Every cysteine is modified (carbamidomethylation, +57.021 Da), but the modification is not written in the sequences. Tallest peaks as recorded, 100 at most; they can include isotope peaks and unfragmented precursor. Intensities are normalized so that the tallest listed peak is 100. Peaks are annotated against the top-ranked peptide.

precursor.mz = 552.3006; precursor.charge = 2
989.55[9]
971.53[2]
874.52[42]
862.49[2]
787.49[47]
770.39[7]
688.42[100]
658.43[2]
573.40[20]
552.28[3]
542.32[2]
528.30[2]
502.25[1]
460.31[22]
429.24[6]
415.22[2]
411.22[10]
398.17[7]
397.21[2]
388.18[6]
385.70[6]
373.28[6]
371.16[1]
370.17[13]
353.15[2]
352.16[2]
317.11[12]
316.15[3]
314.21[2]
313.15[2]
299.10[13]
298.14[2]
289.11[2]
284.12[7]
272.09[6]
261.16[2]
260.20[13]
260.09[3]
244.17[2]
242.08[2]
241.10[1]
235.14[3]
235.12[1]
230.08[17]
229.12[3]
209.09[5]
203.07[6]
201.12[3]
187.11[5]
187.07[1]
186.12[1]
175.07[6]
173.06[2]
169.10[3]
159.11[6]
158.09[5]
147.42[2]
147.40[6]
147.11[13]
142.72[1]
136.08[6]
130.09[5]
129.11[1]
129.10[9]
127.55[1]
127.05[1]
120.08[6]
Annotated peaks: 147.11 -> y1 +K, 260.20 -> y2 +L, 373.28 -> y3 +L, 460.31 -> y4 +S, 573.40 -> y5 +I, 688.42 -> y6 +D, 787.49 -> y7 +V, 874.52 -> y8 +S, 989.55 -> y9 +D, 230.08 -> b3 +GGD, 317.11 -> b4 +S, 129.10 -> y1-H2O, 130.09 -> y1-NH3, 299.10 -> b4-H2O, 398.17 -> b5-H2O, 289.11 -> a4, 159.11 -> internal SV-CO, 169.10 -> internal SV-H2O, 173.06 -> internal GD, 175.07 -> internal DS-CO, 187.11 -> internal SV, 201.12 -> internal IS, 203.07 -> internal DS, 229.12 -> internal DI, 242.08 -> internal GDS-H2O, 260.09 -> internal GDS, 298.14 -> internal DIS-H2O, 314.21 -> internal ISL, 316.15 -> internal DIS, 415.22 -> internal SVDI, 429.24 -> internal DISL
Candidate sequences: {"GGDSVDISLLK": 0.99}
Elemental formula: C47H82N12O18
Calculated monoisotopic mass: 1102.5870 Da
Intensity explained: 76%
Bond coverage: 9 of 10
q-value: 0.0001
Residues the ladder does not order: none

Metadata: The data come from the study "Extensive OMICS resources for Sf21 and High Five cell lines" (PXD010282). Organisms in this study: Spodoptera frugiperda and Trichoplusia ni. The sample: strain: High Five; material: cells; extract: tryptic peptides, high pH reversed-phase prefractionated; method: MaxQuant Andromeda peak list, HCD FTMS. Enzymatic digestion was performed using trypsin. Note that fragments of known charge are reported as if singly charged.